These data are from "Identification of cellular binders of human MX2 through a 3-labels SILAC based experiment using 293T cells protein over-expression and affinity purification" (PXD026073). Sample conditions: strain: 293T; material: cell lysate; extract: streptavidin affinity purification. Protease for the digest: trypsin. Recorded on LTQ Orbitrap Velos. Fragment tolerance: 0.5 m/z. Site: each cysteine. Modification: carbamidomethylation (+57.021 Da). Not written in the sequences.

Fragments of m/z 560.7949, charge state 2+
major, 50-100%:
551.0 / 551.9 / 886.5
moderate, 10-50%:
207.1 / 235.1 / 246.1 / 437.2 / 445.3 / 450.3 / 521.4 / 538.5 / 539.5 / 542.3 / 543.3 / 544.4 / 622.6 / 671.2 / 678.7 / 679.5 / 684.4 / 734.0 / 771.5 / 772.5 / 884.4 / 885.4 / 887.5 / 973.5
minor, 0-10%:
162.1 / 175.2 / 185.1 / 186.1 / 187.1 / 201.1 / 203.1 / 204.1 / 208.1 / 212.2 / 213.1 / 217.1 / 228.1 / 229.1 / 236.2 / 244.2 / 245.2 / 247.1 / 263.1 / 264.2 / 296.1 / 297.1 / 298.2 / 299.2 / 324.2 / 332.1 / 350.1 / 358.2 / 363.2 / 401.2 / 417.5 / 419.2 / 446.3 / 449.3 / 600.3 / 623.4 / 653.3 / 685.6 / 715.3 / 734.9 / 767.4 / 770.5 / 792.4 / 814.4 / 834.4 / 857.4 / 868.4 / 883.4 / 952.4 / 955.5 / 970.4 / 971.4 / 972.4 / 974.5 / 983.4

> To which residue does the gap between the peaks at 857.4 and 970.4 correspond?
The gap is 113.0, which matches leucine or isoleucine (L/I), residue mass 113.1.

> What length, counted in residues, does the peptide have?
It has 10 residues.

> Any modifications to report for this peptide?
Yes, the peptide is modified: a SILAC label on K10.

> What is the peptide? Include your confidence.
FSDSYASVIK(+4)
Estimated confidence: 99%

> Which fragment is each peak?
a2 = 207.1, b2-H2O = 217.1, b2 = 235.1, y2-H2O = 246.1, y2 = 264.2, b3-H2O = 332.1, b3 = 350.1, y3 = 363.2, b4-H2O = 419.2, b4 = 437.2, y4 = 450.3, y5 = 521.4, p-H2O^2+ = 551.9, b5 = 600.3, b6-H2O = 653.3, b6 = 671.2, y6 = 684.4, y6 isotope = 685.6, y7 = 771.5, y7 isotope = 772.5, b8 = 857.4, y8-H2O = 868.4, y8 = 886.5, y8 isotope = 887.5, b9-H2O = 952.4, y9-H2O = 955.5, b9 = 970.4, b9 isotope = 971.4, y9 = 973.5, y9 isotope = 974.5

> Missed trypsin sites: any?
Missed cleavages: none.

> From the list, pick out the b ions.
b2, b3, b4, b5, b6, b8 and b9.

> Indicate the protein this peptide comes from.
CTP synthase 1 (CTPS1, P17812), residues 310 to 319.